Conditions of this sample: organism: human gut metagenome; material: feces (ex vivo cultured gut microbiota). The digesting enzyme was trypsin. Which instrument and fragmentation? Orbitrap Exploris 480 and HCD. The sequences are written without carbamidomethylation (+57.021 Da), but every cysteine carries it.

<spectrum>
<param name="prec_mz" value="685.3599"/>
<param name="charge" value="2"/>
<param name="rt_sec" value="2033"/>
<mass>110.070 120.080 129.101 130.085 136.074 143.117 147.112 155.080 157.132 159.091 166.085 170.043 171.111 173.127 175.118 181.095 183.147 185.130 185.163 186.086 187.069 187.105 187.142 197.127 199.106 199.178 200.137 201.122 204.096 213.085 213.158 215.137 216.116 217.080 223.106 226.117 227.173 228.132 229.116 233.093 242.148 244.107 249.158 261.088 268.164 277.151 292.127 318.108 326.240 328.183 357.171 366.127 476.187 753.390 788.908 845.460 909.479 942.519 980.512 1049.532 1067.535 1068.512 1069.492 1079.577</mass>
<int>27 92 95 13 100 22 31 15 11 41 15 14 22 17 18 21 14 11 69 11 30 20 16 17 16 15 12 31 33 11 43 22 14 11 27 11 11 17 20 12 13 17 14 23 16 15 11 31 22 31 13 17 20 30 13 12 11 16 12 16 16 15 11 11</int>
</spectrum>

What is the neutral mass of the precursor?
1368.705 Da; that is (m/z − 1.00728) times 2.

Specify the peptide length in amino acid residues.
13 residues in total.

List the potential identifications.
VLDLIAHM(ox)ASVNA (confidence 0.99)

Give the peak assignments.
imm H = 110.070, a2 = 185.163, y2-H2O = 186.086, y2-NH3 = 187.069, y2 = 204.096, b2 = 213.158, b3 = 328.183, b8 = 909.479, b9 = 980.512, b10-H2O = 1049.532, b10 = 1067.535

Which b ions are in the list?
b2, b3, b8, b9 and b10.

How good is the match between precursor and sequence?
The calculated m/z comes out at 685.3608, for an error of -1.4 ppm.